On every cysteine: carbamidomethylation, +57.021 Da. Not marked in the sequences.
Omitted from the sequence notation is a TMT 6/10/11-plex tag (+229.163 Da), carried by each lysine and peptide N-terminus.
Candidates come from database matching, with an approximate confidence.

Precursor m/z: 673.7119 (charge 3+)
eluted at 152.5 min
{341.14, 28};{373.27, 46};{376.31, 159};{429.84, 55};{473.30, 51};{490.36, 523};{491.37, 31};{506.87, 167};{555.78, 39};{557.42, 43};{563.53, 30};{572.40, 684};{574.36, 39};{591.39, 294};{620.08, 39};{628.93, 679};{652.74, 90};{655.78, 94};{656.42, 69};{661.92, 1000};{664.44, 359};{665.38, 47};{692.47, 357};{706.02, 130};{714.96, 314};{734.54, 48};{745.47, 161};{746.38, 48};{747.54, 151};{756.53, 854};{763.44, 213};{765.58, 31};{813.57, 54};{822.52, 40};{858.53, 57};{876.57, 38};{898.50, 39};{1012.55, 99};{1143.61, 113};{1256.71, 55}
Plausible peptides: {"TLIDPENMLATTNK": 0.99}
Modified residues: only the fixed ones
Molecular formula: C82[13C]8H153N19[15N]2O28S
Theoretical neutral mass: 2018.1124 Da
Error: +0.7 ppm
Bonds covered: 9 of 13
Source protein: Serine/threonine-protein phosphatase 4 regulatory subunit 3B (PPP4R3B, Q5MIZ7)
Residues: 443-456
Measured neutral mass: 2018.114 Da
Residues whose order the peaks leave open: T1-I3, D4-E6
Identified fragments: 376.31: y1 | 473.30: y2-NH3 | 490.36: y2 | 491.37: y2 isotope | 506.87: b7(2+) | 557.42: b3 | 563.53: b8-H2O(2+) | 572.40: b8(2+) | 574.36: y3-NH3 | 591.39: y3 | 620.08: b9-H2O(2+) | 628.93: b9(2+) | 655.78: b10-H2O(2+) or b10-NH3(2+) | 664.44: b10(2+) | 692.47: y4 | 706.02: b11-H2O(2+) | 714.96: b11(2+) | 745.47: y5-H2O | 746.38: y5-H2O isotope | 756.53: b12-H2O(2+) | 763.44: y5 | 765.58: b12(2+) | 813.57: b13-H2O(2+) | 822.52: b13(2+) | 858.53: y6-H2O | 876.57: y6 | 898.50: b6 | 1012.55: b7 | 1143.61: b8 | 1256.71: b9

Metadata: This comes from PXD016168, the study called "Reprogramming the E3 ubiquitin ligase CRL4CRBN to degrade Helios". This sample is of Homo sapiens origin. Sample conditions: run type: fraction series; strain: Jurkat; material: cells; health: T-cell acute lymphoblastic leukemia cell line; time: 4 hours; tmt channels: vehicle (DMSO) x3, ALV1 1 µM, ALV2 1 µM; fraction: 9. The digesting enzyme was trypsin. Mass spectrometer Orbitrap Fusion Lumos, fragmentation CID. Fragment m/z values are accurate only to about 0.5.